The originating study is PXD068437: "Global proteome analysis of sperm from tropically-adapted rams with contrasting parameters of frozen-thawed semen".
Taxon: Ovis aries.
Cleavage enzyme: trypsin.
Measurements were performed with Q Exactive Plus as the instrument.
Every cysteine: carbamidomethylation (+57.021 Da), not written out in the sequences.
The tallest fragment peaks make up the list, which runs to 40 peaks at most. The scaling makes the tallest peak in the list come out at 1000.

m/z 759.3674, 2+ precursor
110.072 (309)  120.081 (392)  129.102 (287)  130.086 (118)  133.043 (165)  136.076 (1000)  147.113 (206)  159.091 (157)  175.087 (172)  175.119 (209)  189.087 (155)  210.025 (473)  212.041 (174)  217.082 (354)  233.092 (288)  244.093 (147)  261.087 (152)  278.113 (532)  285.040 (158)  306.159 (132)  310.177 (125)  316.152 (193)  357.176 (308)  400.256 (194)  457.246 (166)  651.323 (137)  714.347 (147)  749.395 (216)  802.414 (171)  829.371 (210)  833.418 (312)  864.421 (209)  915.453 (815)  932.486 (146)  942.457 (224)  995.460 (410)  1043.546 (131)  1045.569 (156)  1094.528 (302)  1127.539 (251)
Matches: {"YNLGQLDQEFYK": "near certain, 99%"}
Chemical formula: C70H100N16O22
Theoretical neutral mass: 1516.7198 Da
Precursor error: +0.3 ppm
Bonds covered: 8 of 11
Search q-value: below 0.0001
Stretches of unproven order: Y1-N2, G4-Q5, Q8-E9
Interpreted peaks:
m/z 120.081: Imm-F
m/z 129.102: y1-H2O
m/z 130.086: y1-NH3
m/z 136.076: Imm-Y
m/z 147.113: y1
m/z 261.087: b2-NH3
m/z 278.113: b2
m/z 310.177: y2
m/z 357.176: int. QLD
m/z 457.246: y3
m/z 714.347: y5
m/z 829.371: y6
m/z 942.457: y7
m/z 1127.539: y9